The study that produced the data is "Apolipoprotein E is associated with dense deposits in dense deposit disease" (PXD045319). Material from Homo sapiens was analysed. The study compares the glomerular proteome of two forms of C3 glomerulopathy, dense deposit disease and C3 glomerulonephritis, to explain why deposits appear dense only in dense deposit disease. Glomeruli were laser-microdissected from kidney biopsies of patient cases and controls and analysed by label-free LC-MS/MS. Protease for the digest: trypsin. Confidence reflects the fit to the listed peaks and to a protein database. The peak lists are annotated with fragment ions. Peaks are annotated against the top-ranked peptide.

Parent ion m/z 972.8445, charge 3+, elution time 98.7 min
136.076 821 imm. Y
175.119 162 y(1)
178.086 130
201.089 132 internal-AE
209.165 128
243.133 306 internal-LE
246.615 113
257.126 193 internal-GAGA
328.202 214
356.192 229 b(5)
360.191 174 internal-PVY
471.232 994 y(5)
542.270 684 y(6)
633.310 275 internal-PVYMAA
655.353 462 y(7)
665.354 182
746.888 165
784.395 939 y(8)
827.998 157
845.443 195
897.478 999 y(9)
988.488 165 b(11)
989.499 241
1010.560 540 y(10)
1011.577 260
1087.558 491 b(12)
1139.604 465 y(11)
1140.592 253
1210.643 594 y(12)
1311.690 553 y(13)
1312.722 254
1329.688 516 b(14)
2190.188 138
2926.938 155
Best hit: VGAGAPVYMAAVLEYLTAEILELAGN[Ammonia-loss]AAR, probability 70%